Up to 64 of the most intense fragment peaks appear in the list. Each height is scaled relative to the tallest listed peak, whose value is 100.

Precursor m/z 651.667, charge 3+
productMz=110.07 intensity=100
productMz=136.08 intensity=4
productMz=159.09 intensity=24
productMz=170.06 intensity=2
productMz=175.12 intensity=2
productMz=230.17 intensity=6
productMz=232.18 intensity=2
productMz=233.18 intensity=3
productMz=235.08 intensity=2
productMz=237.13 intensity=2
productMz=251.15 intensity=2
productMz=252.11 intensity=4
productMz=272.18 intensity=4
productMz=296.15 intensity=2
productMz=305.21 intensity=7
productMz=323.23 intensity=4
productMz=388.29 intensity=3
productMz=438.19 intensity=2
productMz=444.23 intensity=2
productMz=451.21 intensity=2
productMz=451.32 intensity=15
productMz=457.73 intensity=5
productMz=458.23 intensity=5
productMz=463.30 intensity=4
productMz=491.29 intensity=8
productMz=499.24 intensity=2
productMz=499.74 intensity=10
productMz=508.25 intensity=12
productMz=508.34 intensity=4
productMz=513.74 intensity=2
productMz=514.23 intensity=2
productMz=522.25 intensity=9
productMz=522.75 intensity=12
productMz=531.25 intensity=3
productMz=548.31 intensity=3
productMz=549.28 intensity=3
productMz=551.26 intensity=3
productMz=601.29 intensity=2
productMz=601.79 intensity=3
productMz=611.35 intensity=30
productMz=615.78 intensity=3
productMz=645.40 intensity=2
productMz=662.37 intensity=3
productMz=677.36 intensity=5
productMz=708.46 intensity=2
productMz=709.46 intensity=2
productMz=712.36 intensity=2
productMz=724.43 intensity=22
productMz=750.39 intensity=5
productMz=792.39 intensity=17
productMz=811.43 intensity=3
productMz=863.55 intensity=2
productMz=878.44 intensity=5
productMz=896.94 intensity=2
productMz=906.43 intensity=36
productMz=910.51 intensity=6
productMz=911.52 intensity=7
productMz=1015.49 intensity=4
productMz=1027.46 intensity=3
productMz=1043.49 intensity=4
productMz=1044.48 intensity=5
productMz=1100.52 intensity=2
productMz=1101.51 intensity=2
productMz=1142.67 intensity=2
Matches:
1. (+304.21)-WGEDNHWIC(+57.02)K(+304.21) | 99%
Modifications: a TMTpro tag on the N-terminus, carbamidomethylation on C9 and a TMTpro tag on K10; Elemental formula: C76[13C]14H131N19[15N]4O23S; Calculated mass: 1951.9860 Da; Protein match: Tubulin--tyrosine ligase-like protein 12 (TTLL12, Q14166); Organism: Homo sapiens; Observed mass: 1951.979 Da
Fragment ions:
110.07	imm(H)
906.43	b(5)
611.35	y(2)
159.09	imm(W)
724.43	y(3)
792.39	b(4)
451.32	y(1)
522.25	b(6)++
491.29	b(1)
305.21	cleaved tag
911.52	y(4) isotope
910.51	y(4)
878.44	a(5)
677.36	b(3)
252.11	int NH
1043.49	b(6)
1015.49	a(6)
463.30	a(1)
548.31	b(2)
514.23	b(6)-NH3++ isotope
513.74	b(6)-NH3++
438.19	int NHW

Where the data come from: Source species: Homo sapiens. Experimental condition: material: cells. Peptides were generated by digestion with trypsin. Spectra were acquired by HCD fragmentation.